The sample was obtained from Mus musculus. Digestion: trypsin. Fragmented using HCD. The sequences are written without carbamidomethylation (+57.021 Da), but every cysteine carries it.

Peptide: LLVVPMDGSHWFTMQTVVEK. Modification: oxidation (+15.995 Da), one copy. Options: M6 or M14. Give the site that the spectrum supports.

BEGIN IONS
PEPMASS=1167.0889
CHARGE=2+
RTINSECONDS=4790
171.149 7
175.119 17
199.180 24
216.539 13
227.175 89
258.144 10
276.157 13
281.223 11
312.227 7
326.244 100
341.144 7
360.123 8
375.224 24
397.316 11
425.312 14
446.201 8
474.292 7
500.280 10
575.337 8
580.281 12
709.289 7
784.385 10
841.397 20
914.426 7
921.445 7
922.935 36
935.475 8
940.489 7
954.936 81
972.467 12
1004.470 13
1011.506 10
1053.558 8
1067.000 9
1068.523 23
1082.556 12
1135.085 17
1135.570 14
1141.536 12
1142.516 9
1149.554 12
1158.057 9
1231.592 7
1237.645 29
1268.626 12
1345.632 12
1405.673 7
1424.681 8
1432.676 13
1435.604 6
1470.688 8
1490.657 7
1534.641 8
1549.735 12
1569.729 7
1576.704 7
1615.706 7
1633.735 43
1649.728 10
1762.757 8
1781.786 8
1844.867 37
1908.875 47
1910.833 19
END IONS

Modification site M6, peptide LLVVPM(ox)DGSHWFTMQTVVEK. Placement on M6 fits y9 at 1082.556, y10 at 1268.626 and y13 at 1549.735; placement on M14 does not.

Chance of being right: 0.99
Annotated peaks: 276.157: y2, 375.224: y3, 474.292: y4, 575.337: y5, 935.475: y8, 1082.556: y9, 1268.626: y10, 1405.673: y11, 1549.735: y13, 1908.875: y16, 954.936: y16 2+, 1004.470: y17 2+, 227.175: b2, 326.244: b3, 425.312: b4, 258.144: y2-H2O, 1844.867: y16-CH4SO, 922.935: y16-CH4SO 2+, 972.467: y17-CH4SO 2+, 921.445: b16-H2O 2+, 199.180: a2, 397.316: a4, 1135.085: parent-CH4SO 2+, 312.227: int LVV, 360.123: int PM(ox)D